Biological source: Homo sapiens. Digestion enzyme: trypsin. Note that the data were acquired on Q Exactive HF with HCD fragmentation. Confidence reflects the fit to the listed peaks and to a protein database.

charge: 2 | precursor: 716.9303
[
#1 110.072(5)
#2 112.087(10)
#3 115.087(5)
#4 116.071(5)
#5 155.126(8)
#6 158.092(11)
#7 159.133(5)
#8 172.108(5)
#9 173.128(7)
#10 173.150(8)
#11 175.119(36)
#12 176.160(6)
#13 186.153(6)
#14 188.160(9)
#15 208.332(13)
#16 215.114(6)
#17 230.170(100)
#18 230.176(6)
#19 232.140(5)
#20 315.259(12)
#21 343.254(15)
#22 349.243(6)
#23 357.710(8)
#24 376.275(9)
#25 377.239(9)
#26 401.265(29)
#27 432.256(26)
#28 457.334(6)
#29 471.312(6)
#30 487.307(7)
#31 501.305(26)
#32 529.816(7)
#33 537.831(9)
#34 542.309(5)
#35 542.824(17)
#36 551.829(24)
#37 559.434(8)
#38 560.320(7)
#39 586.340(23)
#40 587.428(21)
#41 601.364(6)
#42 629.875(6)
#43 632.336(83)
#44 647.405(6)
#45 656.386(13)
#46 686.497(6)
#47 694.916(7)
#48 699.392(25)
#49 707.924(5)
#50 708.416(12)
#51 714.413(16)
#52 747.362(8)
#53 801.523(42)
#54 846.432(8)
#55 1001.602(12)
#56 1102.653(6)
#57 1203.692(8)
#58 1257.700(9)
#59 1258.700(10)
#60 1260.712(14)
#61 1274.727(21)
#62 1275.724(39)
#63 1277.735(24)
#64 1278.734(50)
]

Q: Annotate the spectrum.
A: 175.119 is y(1) +R; 232.140 is y(2) +G; 432.256 is y(4) +TV; 632.336 is y(6) +AE; 747.362 is y(7) +D; 846.432 is y(8) +V; 587.428 is b(1) +[TMT6plex]-K[TMT6plex]; 686.497 is b(2) +V; 801.523 is b(3) +D; 1001.602 is b(5) +AE; 501.305 is b(5)^2; 1102.653 is b(6) +T; 551.829 is b(6)^2; 601.364 is b(7)^2 +V; 629.875 is b(8)^2 +G; 158.092 is y(1)-NH3; 215.114 is y(2)-NH3; 542.824 is b(6)-H2O^2; 559.434 is a(1); 707.924 is prec-H2O^2; 708.416 is prec-NH3^2; 112.087 is R-NH3 immonium; 230.170 is tag ion

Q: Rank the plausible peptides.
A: [TMT6plex]-K[TMT6plex]VDAETVGR
Confidence in the match: 0.99

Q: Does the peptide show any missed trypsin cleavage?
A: Cleavage did not occur after K1; the total is 1.

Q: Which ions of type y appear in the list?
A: y1, y2, y4, y6, y7 and y8.

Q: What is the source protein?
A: Uridine 5'-monophosphate synthase (UMPS, P11172), residues 188 to 196.